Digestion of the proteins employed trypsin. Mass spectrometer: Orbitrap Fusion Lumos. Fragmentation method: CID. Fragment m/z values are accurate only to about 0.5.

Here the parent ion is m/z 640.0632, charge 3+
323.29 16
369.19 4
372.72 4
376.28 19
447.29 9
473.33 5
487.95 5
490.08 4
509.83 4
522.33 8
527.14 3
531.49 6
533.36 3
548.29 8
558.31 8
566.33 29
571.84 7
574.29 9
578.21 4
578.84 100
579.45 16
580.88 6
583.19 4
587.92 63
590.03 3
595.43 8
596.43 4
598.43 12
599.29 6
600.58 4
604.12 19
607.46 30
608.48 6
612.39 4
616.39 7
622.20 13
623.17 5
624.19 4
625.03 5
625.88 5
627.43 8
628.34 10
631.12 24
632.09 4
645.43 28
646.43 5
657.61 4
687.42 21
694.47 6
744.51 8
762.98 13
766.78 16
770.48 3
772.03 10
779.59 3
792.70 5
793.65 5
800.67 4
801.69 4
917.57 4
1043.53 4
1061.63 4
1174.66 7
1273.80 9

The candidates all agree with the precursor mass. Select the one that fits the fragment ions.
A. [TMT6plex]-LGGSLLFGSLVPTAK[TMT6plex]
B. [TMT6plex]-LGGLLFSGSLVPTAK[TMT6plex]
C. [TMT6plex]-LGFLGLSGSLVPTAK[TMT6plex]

The answer is A. Match counts for b and y ions: 14 for A, 11 for B and 11 for C.

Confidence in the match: very strong
Peaks accounted for:
ion	m/z
b10-H2O 2+	578.84
b10 2+	587.92
y9-NH3 2+ or y9-H2O 2+	566.33
y4	645.43
y1	376.28
y4 2+	323.29
b14-H2O 2+	762.98
y4-NH3 or b11-H2O 2+	628.34
b14 2+	772.03
y2	447.29
b11	1273.80
y4-H2O	627.43
y5	744.51
b9-H2O 2+	522.33
y3	548.29
b10	1174.66
b8 2+	487.95
y4 M+1	646.43
y5 2+	372.72
b9	1061.63
b7	917.57
b6	770.48